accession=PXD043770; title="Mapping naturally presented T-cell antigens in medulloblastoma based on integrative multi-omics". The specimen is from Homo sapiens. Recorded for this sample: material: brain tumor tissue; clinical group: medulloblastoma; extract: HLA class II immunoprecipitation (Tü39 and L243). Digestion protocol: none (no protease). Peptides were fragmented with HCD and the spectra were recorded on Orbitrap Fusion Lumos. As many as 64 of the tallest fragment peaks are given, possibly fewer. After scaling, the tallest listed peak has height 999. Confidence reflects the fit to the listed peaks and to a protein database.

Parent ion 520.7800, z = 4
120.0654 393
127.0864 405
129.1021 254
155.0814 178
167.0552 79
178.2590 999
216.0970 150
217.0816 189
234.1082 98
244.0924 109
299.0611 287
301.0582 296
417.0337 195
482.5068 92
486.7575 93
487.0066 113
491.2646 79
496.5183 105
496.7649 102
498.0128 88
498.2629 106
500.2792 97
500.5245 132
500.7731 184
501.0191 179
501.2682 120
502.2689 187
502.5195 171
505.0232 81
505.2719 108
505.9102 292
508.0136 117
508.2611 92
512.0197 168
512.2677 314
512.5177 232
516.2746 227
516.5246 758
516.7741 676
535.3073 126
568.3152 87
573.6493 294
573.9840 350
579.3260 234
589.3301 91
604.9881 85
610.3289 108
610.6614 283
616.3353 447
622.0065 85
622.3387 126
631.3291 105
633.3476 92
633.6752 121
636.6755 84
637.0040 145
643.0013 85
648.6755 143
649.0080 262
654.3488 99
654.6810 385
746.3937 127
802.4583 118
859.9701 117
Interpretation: GPNNHLLKNM(ox)KKIVDQNT (confidence 0.90)
Chemical formula: C88H150N28O28S
Theoretical neutral mass: 2079.0895 Da
Backbone bonds with an ion: 6 of 17
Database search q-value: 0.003
Taxon: Homo sapiens
Neutral mass: 2079.091 Da
Order taken from the database: G1-P2, N3-L7, K8-V14
Ion assignments:
m/z 120.0654: y1
m/z 234.1082: y2
m/z 155.0814: b2
m/z 746.3937: b7
m/z 802.4583: b14^2+
m/z 535.3073: b14^3+
m/z 859.9701: b15^2+
m/z 573.6493: b15^3+
m/z 616.3353: b16^3+
m/z 654.3488: b17^3+
m/z 216.0970: y2-H2O
m/z 217.0816: y2-NH3
m/z 127.0864: a2
m/z 516.2746: prec-H2O^4+
m/z 516.5246: prec-NH3^4+
m/z 516.7741: prec-NH3^4+ iso1
m/z 573.9840: b15^3+ iso1